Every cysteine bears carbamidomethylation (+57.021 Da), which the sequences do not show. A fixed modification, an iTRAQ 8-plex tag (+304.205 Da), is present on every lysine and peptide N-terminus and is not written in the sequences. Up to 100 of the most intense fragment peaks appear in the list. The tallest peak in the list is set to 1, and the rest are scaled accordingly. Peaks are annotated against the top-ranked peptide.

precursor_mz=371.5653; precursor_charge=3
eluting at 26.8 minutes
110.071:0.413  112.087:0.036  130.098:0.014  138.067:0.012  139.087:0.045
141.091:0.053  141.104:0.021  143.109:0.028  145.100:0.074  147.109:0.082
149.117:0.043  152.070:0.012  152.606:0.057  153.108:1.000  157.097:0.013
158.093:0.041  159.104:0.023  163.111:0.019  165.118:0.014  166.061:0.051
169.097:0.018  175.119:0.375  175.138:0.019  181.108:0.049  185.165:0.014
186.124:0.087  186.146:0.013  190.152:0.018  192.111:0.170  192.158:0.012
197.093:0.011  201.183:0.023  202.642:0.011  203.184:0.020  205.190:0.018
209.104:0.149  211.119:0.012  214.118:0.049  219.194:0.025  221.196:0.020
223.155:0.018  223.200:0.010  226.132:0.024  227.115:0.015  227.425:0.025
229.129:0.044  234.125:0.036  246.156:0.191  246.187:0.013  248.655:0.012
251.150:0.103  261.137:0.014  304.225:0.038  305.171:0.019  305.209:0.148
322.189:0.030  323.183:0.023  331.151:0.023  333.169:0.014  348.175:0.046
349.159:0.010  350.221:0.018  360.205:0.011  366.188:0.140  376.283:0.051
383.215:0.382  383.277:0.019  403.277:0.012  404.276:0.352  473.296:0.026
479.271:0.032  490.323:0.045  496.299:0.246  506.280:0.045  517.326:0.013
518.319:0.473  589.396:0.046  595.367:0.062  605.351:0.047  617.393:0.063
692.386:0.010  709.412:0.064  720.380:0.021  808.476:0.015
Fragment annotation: [(110.071, "immonium H"), (112.087, "immonium R-NH3"), (158.093, "y1-NH3"), (175.119, "y1"), (181.108, "HA-CO internal"), (186.124, "NV-CO internal"), (192.111, "y3^2"), (209.104, "HA internal"), (214.118, "NV internal"), (223.155, "IH-CO internal"), (229.129, "y2-NH3"), (246.156, "y2"), (248.655, "y4^2"), (251.150, "IH internal"), (322.189, "IHA internal"), (350.221, "VIH internal"), (366.188, "y3-NH3"), (376.283, "a1"), (383.215, "y3"), (404.276, "b1"), (479.271, "y4-NH3"), (496.299, "y4"), (518.319, "b2"), (589.396, "a3"), (595.367, "y5"), (617.393, "b3"), (692.386, "y6-NH3"), (709.412, "y6")]
Top candidate: VNVIHAR
P(correct): 99%
Chemical formula: C42[13C]7H85N16[15N]O12 | Explained intensity: 60% | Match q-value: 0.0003

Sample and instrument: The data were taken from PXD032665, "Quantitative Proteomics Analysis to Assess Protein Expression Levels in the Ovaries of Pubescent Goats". Species sampled: Capra hircus. The sample: strain: Anhui white goat; material: ovary; itraq mix: prepubertal and pubertal ovaries. The digestion used trypsin. Note that the instrument was Q Exactive HF.